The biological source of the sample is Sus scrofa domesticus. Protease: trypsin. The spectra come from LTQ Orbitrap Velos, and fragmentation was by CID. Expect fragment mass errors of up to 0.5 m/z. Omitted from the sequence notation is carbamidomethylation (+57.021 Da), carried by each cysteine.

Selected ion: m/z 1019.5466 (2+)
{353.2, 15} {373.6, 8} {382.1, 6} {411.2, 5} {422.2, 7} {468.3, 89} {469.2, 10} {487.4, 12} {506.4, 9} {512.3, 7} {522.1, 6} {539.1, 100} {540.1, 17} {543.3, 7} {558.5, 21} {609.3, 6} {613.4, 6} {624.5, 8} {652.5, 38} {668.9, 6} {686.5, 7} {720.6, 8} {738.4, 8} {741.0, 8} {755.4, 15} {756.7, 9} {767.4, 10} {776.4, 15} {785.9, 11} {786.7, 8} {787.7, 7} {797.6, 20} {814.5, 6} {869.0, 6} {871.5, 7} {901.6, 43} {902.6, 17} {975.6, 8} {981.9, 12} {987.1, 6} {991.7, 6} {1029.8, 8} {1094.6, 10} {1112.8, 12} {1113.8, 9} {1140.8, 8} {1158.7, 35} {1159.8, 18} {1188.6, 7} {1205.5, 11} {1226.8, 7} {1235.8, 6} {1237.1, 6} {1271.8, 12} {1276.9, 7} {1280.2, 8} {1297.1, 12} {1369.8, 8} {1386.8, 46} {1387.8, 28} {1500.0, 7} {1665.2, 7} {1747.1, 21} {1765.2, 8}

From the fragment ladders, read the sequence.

For precursor m/z 1019.5466 and charge 2+: neutral mass 2037.079 Da.

The y ions, taken from the C-terminus, build up from water plus a proton (19.018):
y(n) 487.4: +468.4 = an unresolved gap
y(n) 558.5: +71.1 = A
y(n) 686.5: +128.0 = K/Q
y(n) 814.5: +128.0 = K/Q
y(n) 901.6: +87.1 = S
y(n) 1029.8: +128.2 = K/Q
y(n) 1158.7: +128.9 = E
y(n) 1271.8: +113.1 = L/I
y(n) 1386.8: +115.0 = D
y(n) 1500.0: +113.2 = L/I
Last y ion to MH+: 538.1 = an unresolved gap

Start at 1.007 (a proton) and follow the b series from the N-terminus:
b(n) 353.2: +352.2 = an unresolved gap
b(n) 468.3: +115.1 = D
b(n) 539.1: +70.8 = A
b(n) 652.5: +113.4 = L/I
b(n) 767.4: +114.9 = D

Partial sequence: (352.2 Da)DALDLE(K/Q)S(K/Q)(K/Q)A(468.4 Da). L is written for L/I.

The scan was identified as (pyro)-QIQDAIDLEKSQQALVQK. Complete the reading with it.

The gap of 352.2 is (pyro)-QIQ, calculated 352.175.
The gap of 468.4 is LVQK, calculated 468.306.
Calculated mass 2037.074 Da; observed 2037.079 Da.

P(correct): 99%
Labelled peaks: 539.1 b5+; 468.3 b4+; 1386.8 y12+; 901.6 y8+; 652.5 b6+; 1158.7 y10+; 1387.8 y12+ iso1; 558.5 y5+; 797.6 y7-NH3+; 1159.8 y10+ iso1; 902.6 y8+ iso1; 540.1 b5+ iso1; 776.4 b14++; 353.2 b3+; 1271.8 y11+; 487.4 y4+; 785.9 y14++; 767.4 b7+; 469.2 b4+ iso1; 506.4 y9-H2O++; 624.5 a6+; 1140.8 y10-H2O+; 1369.8 y12-NH3+; 1029.8 y9+; 686.5 y6+; 1500.0 y13+; 814.5 y7+